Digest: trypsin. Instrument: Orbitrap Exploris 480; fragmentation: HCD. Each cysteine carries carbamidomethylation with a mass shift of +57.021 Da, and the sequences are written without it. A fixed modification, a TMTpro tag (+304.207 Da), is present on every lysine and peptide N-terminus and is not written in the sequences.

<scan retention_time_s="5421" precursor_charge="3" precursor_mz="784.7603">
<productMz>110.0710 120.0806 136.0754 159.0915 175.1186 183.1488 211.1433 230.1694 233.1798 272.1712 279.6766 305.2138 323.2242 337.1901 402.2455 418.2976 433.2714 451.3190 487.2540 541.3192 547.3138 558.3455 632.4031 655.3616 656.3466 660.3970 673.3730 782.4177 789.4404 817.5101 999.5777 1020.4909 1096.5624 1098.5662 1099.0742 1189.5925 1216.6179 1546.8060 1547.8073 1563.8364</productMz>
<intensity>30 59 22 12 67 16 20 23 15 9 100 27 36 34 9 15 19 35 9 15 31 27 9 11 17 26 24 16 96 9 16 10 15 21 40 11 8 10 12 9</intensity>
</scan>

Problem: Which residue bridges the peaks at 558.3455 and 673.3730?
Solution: Taking the difference yields 115.0275, in agreement with asparagine (N) with deamidation, residue mass 115.0269.

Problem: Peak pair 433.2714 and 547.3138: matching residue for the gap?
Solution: The spacing comes out at 114.0424. That corresponds to asparagine (N), residue mass 114.0429.

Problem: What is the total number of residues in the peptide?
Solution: Residue count: 16.

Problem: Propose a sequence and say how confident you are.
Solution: QNLEPLFEQYIN(deam)NLRR (near certain)

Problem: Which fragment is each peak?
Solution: 175.1186 (y(1)); 558.3455 (y(4)); 279.6766 (y(4)^2); 673.3730 (y(5)); 337.1901 (y(5)^2); 1563.8364 (y(12)); 782.4177 (y(12)^2); 433.2714 (b(1)); 547.3138 (b(2)); 660.3970 (b(3)); 789.4404 (b(4)); 999.5777 (b(6)); 541.3192 (y(4)-NH3); 656.3466 (y(5)-NH3); 1189.5925 (y(9)-NH3); 1546.8060 (y(12)-NH3); 632.4031 (a(3)); 183.1488 (internal PL-CO); 211.1433 (internal PL); 487.2540 (internal EPLF); 120.0806 (immonium F); 136.0754 (immonium Y); 305.2138 (cleaved tag); 1547.8073 (y(12)-NH3 M+1)

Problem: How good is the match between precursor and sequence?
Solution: By calculation the m/z is 784.7592, which means an error of +1.4 ppm.